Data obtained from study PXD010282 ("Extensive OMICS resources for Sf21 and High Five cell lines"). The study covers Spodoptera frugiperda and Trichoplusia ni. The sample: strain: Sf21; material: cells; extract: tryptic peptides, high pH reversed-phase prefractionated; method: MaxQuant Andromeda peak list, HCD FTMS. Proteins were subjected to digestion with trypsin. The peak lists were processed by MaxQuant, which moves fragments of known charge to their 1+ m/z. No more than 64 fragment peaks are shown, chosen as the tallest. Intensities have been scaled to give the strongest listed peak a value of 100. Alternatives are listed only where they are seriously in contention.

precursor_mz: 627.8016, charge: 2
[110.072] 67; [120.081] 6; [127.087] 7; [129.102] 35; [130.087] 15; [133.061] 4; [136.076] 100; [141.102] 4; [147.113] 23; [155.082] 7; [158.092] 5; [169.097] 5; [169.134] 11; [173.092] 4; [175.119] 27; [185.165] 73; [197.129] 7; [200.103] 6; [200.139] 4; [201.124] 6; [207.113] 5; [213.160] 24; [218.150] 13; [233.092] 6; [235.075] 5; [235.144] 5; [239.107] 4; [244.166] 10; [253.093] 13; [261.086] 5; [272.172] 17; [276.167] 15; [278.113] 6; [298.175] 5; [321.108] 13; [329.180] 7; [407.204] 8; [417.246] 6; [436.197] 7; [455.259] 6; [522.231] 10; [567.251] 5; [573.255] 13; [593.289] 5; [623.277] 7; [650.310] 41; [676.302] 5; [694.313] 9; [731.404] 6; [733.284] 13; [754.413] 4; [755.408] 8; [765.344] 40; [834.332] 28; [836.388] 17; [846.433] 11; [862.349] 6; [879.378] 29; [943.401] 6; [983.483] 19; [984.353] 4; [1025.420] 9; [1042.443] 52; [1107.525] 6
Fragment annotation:
175.119: y1
276.167: y2
593.289: y5
650.310: y6
765.344: y7
879.378: y8
1042.443: y9
213.160: b2
158.092: y1-NH3
862.349: y8-NH3
1025.420: y9-NH3
185.165: a2
278.113: int YN
136.076: Y immonium
Suggested sequence: LVYNDGTSETR (confidence 0.99)
Mods: none | Molecular formula: C52H83N15O21 | Error: -0.1 ppm | Bonds covered: 7 of 10 | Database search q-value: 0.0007 | Precursor neutral mass: 1253.589 Da | Order not fixed by the main ion series: L1-V2, T7-E9